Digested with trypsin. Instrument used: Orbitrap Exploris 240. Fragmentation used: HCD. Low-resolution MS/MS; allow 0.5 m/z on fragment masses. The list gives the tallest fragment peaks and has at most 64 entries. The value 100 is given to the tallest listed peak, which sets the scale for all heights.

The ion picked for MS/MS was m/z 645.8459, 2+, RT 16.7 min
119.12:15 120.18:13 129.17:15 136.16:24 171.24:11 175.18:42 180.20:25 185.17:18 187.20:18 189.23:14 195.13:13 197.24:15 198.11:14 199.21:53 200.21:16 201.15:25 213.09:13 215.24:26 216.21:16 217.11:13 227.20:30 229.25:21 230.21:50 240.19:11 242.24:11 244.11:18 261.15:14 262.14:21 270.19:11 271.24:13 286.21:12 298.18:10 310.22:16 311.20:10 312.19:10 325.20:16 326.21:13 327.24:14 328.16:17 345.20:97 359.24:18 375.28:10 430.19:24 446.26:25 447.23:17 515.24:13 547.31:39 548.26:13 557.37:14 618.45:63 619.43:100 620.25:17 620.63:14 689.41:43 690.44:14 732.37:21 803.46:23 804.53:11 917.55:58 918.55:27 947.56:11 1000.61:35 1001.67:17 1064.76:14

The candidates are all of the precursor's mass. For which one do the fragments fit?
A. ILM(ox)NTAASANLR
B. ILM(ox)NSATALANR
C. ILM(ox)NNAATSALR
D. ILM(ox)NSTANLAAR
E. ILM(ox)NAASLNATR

ILM(ox)NNAATSALR, candidate C. Matched b and y ions by option: 5 for A, 5 for B, 11 for C, 6 for D and 6 for E.

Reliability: 0.99
Peaks accounted for: y1+ (175.18), a2+ (199.21), b2+ (227.20), y2-H2O+ (270.19), y2-NH3+ (271.24), y7++ (345.20), y3+ (359.24), y4+ (446.26), y5+ (547.31), y5+ iso1 (548.26), y6+ (618.45), y7+ (689.41), y7+ iso1 (690.44), y8+ (803.46), y8+ iso1 (804.53), y9+ (917.55), y9+ iso1 (918.55)